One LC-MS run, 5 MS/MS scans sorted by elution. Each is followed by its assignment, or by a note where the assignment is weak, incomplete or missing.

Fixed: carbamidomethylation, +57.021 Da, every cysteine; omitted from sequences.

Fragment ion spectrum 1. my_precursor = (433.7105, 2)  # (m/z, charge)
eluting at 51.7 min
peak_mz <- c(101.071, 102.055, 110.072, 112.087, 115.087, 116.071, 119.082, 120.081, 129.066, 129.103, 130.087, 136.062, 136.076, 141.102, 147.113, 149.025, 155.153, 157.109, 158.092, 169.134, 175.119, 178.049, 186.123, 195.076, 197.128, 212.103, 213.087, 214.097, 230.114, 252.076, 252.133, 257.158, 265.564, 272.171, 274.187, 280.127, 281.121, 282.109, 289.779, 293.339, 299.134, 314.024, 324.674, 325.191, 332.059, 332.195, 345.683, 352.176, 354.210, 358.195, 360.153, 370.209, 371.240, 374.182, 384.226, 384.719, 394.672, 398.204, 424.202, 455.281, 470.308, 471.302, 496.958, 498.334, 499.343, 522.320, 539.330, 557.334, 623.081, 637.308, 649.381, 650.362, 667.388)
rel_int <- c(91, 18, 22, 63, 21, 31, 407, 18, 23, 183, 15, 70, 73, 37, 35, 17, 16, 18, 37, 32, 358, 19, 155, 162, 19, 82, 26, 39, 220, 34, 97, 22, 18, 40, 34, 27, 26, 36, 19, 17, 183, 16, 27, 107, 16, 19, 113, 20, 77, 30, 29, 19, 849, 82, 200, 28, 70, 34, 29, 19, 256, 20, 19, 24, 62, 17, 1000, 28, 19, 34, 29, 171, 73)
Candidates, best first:
#1 TQS[Phospho]VPVR - confident
Share of listed intensity explained: 57% | Precursor neutral mass: 865.406 Da | Order not shown by the fragments: T1-Q2
Annotation: 175.12 y(1); 274.19 y(2); 371.24 y(3); 470.31 y(4); 637.31 y(5); 230.11 b(2); 157.11 y(1)-H2O; 158.09 y(1)-NH3; 257.16 y(2)-NH3; 354.21 y(3)-NH3; 539.33 y(5)-H3PO4; 667.39 y(6)-H3PO4; 374.18 y(6)-H2O++; 212.10 b(2)-H2O; 213.09 b(2)-NH3; 299.13 b(3)-H3PO4; 398.20 b(4)-H3PO4; 384.72 prec-H3PO4++; 169.13 int(VP-CO); 197.13 int(VP); 101.07 imm. Q; 112.09 imm. R-NH3

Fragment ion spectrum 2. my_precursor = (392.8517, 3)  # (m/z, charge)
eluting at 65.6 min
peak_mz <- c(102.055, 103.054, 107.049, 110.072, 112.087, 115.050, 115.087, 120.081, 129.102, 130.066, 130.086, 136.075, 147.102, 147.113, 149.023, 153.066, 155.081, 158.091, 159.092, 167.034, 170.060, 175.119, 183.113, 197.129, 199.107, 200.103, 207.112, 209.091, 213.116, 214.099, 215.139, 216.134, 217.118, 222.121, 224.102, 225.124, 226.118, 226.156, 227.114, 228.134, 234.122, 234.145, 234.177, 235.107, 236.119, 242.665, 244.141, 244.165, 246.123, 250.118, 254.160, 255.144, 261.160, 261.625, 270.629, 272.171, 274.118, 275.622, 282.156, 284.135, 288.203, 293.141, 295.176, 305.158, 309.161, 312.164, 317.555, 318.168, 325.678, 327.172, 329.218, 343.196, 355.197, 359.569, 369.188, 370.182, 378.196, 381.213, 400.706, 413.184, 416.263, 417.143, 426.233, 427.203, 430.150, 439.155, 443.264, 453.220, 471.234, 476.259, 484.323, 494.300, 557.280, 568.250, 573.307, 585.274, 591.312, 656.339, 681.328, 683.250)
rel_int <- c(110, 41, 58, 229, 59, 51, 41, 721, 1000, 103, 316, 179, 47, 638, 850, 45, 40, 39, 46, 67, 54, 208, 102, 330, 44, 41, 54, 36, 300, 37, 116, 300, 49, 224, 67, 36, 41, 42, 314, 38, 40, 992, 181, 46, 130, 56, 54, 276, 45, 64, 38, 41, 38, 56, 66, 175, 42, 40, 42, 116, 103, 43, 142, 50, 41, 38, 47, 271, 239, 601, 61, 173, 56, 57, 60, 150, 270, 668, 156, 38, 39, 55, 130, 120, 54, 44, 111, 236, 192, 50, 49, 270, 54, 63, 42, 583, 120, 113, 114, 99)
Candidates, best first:
#1 SRGS[Phospho]TNLFSK - fairly confident
#2 SRGST[Phospho]NLFSK - doubtful
Same sequence; the site is what is uncertain.
Share of listed intensity explained: 44% | Precursor neutral mass: 1175.533 Da | Order not shown by the fragments: S1-R2, G3-S4, T5-N6
Annotation (best match): 147.11 y(1); 234.15 y(2); 381.21 y(3); 494.30 y(4); 355.20 y(6)++; 244.14 b(2); 683.25 b(6); 129.10 y(1)-H2O; 130.09 y(1)-NH3; 216.13 y(2)-H2O; 217.12 y(2)-NH3; 591.31 y(5)-NH3; 227.11 b(2)-NH3; 284.14 b(3)-NH3; 370.18 b(4)-H3PO4; 471.23 b(5)-H3PO4; 236.12 b(5)-H3PO4++; 585.27 b(6)-H3PO4; 293.14 b(6)-H3PO4++; 112.09 imm. R-NH3; 120.08 imm. F

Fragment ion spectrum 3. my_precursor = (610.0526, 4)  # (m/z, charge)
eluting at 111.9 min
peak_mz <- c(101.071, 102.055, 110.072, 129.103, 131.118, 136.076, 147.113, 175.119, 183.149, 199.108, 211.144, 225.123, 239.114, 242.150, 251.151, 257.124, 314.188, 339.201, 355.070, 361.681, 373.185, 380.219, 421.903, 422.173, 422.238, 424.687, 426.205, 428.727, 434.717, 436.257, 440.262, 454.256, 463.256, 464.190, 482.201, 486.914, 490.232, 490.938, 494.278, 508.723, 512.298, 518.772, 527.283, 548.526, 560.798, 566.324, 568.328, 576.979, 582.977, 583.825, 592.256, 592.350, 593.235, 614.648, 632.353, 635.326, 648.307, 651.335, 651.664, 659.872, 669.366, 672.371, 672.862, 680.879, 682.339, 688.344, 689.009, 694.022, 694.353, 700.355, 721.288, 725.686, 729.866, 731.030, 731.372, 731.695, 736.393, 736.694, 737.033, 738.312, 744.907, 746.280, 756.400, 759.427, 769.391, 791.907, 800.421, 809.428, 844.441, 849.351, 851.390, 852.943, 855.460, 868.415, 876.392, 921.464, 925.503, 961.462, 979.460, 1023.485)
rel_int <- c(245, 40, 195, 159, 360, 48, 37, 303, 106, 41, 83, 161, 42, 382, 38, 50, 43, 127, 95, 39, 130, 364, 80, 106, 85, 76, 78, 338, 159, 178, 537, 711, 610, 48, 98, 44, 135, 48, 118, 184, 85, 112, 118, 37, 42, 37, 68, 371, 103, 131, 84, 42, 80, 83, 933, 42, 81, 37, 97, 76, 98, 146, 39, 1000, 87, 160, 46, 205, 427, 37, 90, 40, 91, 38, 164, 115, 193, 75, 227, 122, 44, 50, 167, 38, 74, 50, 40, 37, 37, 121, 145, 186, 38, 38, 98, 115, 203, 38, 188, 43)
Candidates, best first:
#1 LQQQHSEQPPLQPS[Phospho]PVMTRR - confident
Share of listed intensity explained: 44% | Precursor neutral mass: 2436.181 Da | Order not shown by the fragments: L1-Q2, Q3-H5, P9-Q12, P13-S14, P15-R19
Annotation: 175.12 y(1); 759.43 y(6); 380.22 y(6)++; 1023.49 y(8); 729.87 y(12)++; 486.91 y(12)+++; 242.15 b(2); 635.33 b(5); 361.68 b(6)++; 851.39 b(7); 426.21 b(7)++; 979.46 b(8); 490.23 b(8)++; 925.50 y(8)-H3PO4; 463.26 y(8)-H3PO4++; 527.28 y(9)-H3PO4++; 583.83 y(10)-H3PO4++; 632.35 y(11)-H3PO4++; 680.88 y(12)-H3PO4++; 744.91 y(13)-H3PO4++; 809.43 y(14)-H3PO4++; 852.94 y(15)-H3PO4++; 921.46 y(16)-H3PO4++; 225.12 b(2)-NH3; 961.46 b(8)-H2O; 339.20 int(PLQ); 436.26 int(QPPL); 482.20 int(QHSE); 101.07 imm. Q; 102.06 imm. E; 110.07 imm. H

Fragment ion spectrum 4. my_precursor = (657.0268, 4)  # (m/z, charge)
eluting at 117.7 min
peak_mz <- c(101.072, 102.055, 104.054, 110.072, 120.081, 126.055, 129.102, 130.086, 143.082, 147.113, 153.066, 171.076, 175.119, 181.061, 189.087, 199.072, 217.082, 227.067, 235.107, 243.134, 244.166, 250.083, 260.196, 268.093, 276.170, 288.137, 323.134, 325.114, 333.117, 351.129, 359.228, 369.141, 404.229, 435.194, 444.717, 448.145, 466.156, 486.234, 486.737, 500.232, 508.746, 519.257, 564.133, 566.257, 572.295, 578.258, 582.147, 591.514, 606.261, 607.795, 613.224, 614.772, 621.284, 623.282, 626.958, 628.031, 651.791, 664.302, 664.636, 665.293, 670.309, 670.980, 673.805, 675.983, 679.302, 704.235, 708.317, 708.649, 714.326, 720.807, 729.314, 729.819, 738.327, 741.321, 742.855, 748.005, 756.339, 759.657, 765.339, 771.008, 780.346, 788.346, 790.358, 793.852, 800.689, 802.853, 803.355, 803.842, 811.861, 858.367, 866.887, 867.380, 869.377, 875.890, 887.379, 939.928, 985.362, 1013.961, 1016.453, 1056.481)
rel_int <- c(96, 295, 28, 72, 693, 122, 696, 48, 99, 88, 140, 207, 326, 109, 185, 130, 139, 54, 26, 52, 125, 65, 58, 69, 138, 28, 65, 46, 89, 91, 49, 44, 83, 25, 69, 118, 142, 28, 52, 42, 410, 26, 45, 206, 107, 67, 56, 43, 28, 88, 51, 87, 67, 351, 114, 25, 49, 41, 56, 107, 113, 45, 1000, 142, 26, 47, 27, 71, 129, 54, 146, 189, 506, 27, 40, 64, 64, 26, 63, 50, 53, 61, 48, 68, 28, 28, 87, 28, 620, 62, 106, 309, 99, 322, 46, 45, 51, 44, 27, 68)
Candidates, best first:
#1 ESS[Phospho]TDFKQFETNDQCRPYHR - tentative
#2 ESST[Phospho]DFKQFETNDQCRPYHR - doubtful
#3 ES[Phospho]STDFKQFETNDQCRPYHR - doubtful
Same sequence; the site is what is uncertain.
Precursor neutral mass: 2624.078 Da
Annotation (best match): 175.12 y(1); 572.30 y(4); 444.72 y(6)++; 508.75 y(7)++; 566.26 y(8)++; 623.28 y(9)++; 673.81 y(10)++; 738.33 y(11)++; 811.86 y(12)++; 875.89 y(13)++; 939.93 y(14)++; 626.96 y(14)+++; 675.98 y(15)+++; 714.33 y(16)+++; 748.01 y(17)+++; 217.08 b(2); 500.23 y(7)-NH3++; 614.77 y(9)-NH3++; 665.29 y(10)-NH3++; 729.31 y(11)-H2O++; 729.82 y(11)-NH3++; 802.85 y(12)-H2O++; 803.36 y(12)-NH3++; 866.89 y(13)-H2O++; 867.38 y(13)-NH3++; 199.07 b(2)-H2O; 582.15 b(5)-H2O; 985.36 b(8)-H2O; 102.06 a(1); 189.09 a(2); 276.17 int(FK); 404.23 int(FKQ); 519.26 int(DFKQ); 101.07 imm. Q; 110.07 imm. H; 120.08 imm. F

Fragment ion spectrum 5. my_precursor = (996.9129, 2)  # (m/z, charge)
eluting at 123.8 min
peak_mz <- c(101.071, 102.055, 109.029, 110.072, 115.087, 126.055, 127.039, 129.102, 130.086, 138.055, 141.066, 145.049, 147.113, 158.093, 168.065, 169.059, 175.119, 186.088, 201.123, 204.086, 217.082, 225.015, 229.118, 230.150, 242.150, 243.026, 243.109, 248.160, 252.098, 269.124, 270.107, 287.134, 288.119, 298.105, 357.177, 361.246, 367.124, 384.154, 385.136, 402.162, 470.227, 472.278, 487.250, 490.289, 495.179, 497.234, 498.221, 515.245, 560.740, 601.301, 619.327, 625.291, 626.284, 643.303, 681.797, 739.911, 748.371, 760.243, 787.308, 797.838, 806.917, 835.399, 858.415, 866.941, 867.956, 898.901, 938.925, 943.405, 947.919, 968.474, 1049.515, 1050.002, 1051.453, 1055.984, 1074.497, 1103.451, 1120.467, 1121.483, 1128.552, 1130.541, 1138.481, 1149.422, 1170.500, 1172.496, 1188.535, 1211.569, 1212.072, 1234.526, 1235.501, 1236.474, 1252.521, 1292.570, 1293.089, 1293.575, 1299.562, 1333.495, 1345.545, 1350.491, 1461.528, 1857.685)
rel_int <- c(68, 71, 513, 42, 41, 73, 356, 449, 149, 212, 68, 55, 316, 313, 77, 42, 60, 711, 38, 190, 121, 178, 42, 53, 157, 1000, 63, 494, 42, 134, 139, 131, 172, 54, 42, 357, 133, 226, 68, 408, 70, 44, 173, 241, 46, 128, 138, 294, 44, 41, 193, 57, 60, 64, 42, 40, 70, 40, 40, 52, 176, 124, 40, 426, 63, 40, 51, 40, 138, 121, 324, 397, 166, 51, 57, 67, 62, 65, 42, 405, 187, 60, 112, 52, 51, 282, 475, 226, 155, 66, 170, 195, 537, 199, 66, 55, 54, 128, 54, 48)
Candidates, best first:
#1 NATDLQNSS[Phospho]M[Oxidation]SEEELTK - fairly confident
#2 NATDLQNSSM[Oxidation]S[Phospho]EEELTK - doubtful
Same sequence; the site is what is uncertain.
Share of listed intensity explained: 44% | Precursor neutral mass: 1991.811 Da | Order not shown by the fragments: N1-A2, S9-M10
Annotation (best match): 147.11 y(1); 248.16 y(2); 361.25 y(3); 490.29 y(4); 619.33 y(5); 748.37 y(6); 835.40 y(7); 1149.42 y(9); 1236.47 y(10); 1350.49 y(11); 186.09 b(2); 287.13 b(3); 402.16 b(4); 515.25 b(5); 643.30 b(6); 129.10 y(1)-H2O; 130.09 y(1)-NH3; 230.15 y(2)-H2O; 472.28 y(4)-H2O; 1051.45 y(9)-H3PO4; 1138.48 y(10)-H3PO4; 1252.52 y(11)-H3PO4; 1333.50 y(11)-NH3; 1461.53 y(12)-NH3; 169.06 b(2)-NH3; 269.12 b(3)-H2O; 270.11 b(3)-NH3; 384.15 b(4)-H2O; 385.14 b(4)-NH3; 497.23 b(5)-H2O; 498.22 b(5)-NH3; 625.29 b(6)-H2O; 626.28 b(6)-NH3; 158.09 a(2); 487.25 a(5); 947.92 prec-H3PO4++; 288.12 int(ATD); 357.18 int(DLQ); 101.07 imm. Q; 102.06 imm. E

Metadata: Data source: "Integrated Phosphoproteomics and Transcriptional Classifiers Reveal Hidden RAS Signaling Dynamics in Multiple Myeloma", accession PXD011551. organism=Homo sapiens. Experimental condition: health: multiple myeloma; strain: MM.1S; extract: phosphopeptide enrichment (Fe3+-IMAC). Enzymatic digestion was performed using trypsin. Fragmentation by HCD; spectra measured on Q Exactive Plus.